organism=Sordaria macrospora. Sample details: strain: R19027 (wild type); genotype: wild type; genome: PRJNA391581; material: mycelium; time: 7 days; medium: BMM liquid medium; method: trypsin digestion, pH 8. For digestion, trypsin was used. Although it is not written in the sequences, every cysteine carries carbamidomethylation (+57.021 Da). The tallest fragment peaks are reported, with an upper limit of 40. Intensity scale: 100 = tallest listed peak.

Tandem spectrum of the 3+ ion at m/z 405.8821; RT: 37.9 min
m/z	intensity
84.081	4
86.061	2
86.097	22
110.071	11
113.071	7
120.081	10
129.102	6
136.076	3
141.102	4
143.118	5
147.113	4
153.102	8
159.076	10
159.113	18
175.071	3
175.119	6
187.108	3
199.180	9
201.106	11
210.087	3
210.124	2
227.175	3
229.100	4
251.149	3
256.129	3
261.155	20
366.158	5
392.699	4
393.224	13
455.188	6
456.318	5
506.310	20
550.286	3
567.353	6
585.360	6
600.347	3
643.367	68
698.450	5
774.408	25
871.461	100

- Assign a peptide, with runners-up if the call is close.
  {"ASSVPMHLAFR": 0.99}

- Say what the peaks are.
  immonium L/I = 86.097, immonium H = 110.071, immonium F = 120.081, b2 = 159.076, SV-28 internal = 159.113, SS internal = 175.071, y1 = 175.119, SV internal = 187.108, PM-28 internal = 201.106, PM internal = 229.100, HL internal = 251.149, PMH internal = 366.158, y3 = 393.224, y4 = 506.310, y5 = 643.367, y6 = 774.408, y7 = 871.461

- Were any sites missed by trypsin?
  No.